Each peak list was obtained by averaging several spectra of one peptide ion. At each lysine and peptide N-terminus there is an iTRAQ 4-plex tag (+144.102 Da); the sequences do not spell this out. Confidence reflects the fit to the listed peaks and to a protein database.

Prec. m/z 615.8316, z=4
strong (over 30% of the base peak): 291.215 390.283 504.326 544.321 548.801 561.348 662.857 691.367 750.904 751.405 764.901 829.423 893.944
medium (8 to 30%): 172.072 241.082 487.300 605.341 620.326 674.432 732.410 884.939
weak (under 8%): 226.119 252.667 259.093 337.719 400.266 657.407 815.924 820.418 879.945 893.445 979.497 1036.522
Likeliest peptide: TLMELLNHLDGFEELGNVK
Certainty: high
Formula: C104[13C]6H178N26[15N]2O33S
Calculated mass: 2459.2974 Da
Share of listed intensity explained: 85%
Order not shown by the fragments: T1-L5, L6-H8
Identified fragments:
172.072 internal GN
241.082 internal EE-H2O
252.667 y3 2+
259.093 internal EE
291.215 y1
337.719 y5 2+
390.283 y2
487.300 y3-NH3
504.326 y3
544.321 y4-NH3
548.801 b8 2+
561.348 y4
605.341 b9 2+
657.407 y5-NH3
662.857 b10 2+
674.432 y5
691.367 b11 2+
732.410 b5
764.901 b12 2+
820.418 b13-H2O 2+
829.423 b13 2+
884.939 b14-H2O 2+
893.944 b14 2+

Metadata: This sample is of Plasmodium falciparum origin. Fragmentation technique: HCD.